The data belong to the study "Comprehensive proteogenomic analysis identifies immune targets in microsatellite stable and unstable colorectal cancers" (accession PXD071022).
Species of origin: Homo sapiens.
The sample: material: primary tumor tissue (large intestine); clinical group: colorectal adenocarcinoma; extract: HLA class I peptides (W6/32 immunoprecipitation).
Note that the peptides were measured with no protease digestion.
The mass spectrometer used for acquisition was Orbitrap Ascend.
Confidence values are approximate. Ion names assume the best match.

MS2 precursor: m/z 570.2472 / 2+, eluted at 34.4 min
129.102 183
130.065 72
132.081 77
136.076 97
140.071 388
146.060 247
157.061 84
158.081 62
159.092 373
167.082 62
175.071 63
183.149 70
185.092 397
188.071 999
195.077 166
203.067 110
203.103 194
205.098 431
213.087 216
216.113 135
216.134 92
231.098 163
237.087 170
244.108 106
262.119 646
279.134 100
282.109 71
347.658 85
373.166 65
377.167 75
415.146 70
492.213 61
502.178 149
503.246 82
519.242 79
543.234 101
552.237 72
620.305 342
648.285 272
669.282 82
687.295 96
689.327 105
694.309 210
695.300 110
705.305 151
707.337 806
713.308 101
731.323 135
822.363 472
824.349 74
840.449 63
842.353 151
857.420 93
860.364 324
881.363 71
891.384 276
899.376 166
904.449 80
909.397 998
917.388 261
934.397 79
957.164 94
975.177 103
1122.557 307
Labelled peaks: 205.098 [y1 +W], 262.119 [y2 +G], 492.213 [y4 +TE], 620.305 [y5 +K], 707.337 [y6 +S], 822.363 [y7 +D], 909.397 [y8 +S], 231.098 [b2 +ET], 648.285 [b6], 244.108 [y2-H2O], 689.327 [y6-H2O], 891.384 [y8-H2O], 213.087 [b2-H2O], 415.146 [b4-H2O], 502.178 [b5-H2O], 731.323 [b7-H2O], 860.364 [b8-H2O], 917.388 [b9-H2O], 203.103 [a2], 175.071 [int(SD-CO)], 203.067 [int(SD)], 216.134 [int(SK)], 159.092 [imm W]
Top hit: ETSDSKTEGW (99%)
PTMs: none | Precursor mass error: +1.8 ppm | Matched intensity: 53% | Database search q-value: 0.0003 | Source protein: Splicing factor 45 (RBM17, Q96I25) | Taxon: Homo sapiens | Stretches of unproven order: E1-T2, T7-E8